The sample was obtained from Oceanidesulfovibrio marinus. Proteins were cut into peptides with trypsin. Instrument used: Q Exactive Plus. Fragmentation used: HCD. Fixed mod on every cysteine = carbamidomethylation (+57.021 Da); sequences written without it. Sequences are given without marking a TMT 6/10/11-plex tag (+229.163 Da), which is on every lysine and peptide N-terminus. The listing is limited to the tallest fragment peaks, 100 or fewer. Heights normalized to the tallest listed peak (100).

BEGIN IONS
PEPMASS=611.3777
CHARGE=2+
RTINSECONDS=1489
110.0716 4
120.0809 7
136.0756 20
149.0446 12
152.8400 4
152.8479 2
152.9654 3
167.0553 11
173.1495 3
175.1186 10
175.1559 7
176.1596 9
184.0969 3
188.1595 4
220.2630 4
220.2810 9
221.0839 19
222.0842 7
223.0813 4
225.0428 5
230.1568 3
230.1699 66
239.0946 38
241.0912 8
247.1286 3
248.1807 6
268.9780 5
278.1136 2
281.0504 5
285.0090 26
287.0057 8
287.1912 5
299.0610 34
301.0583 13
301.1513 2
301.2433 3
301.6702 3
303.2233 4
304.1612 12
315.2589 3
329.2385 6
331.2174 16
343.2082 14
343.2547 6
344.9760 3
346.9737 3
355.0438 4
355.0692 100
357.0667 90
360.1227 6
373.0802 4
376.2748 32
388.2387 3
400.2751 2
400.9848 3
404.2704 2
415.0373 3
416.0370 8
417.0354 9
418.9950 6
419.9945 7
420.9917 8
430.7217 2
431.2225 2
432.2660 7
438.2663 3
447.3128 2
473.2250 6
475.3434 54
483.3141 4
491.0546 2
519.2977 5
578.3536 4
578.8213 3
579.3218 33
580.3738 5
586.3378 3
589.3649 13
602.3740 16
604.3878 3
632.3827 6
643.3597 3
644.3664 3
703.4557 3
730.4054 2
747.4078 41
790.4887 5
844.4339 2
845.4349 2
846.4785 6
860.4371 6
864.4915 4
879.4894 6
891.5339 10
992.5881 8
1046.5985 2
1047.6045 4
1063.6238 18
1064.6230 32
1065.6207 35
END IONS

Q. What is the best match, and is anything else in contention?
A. TTSLDVK (99%)

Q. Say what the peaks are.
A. 230.1699 [whole tag], 475.3434 [y2], 747.4078 [b5], 376.2748 [y1], 331.2174 [b1], 602.3740 [precursor-H2O²⁺], 891.5339 [y6], 432.2660 [b2], 846.4785 [b6], 632.3827 [b4], 790.4887 [y5], 519.2977 [b3], 303.2233 [a1], 604.3878 [a4], 703.4557 [y4], 404.2704 [a2]